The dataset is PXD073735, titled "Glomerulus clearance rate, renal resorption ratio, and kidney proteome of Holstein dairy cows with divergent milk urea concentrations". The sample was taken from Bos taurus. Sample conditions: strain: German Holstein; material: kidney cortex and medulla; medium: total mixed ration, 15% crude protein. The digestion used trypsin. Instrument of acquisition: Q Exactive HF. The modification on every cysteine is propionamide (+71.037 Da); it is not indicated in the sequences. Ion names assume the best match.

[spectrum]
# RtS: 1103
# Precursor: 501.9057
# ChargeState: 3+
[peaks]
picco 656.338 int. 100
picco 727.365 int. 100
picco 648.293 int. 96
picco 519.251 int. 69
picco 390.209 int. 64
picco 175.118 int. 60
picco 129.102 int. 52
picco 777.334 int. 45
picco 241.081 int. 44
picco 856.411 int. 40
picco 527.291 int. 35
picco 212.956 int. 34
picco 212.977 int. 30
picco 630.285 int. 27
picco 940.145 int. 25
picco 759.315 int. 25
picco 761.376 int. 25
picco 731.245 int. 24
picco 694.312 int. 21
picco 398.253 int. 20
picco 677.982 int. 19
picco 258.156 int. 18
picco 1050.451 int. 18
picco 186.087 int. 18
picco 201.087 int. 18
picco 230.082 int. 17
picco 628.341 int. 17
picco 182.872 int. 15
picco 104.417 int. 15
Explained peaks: 175.118 [y1+ +R], 390.209 [y3+ +SQ], 519.251 [y4+ +E], 648.293 [y5+ +E], 777.334 [y6+ +E], 398.253 [b3+ +RQL], 527.291 [b4+ +E], 656.338 [b5+ +E], 727.365 [b6+ +A], 856.411 [b7+ +E], 630.285 [y5-H2O+], 759.315 [y6-H2O+], 628.341 [a5+], 201.087 [internal-EA]
Suggested sequence: RQLEEAEEESQR 99%
Precursor mass error: -0.6 ppm
Share of listed intensity explained: 66%
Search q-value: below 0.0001
Protein: Myosin-11 (MYH11, A0A3Q1LWN6)
Residues: 1891-1902
Measured neutral mass: 1502.695 Da
Order not fixed by the main ion series: R1-L3, S10-Q11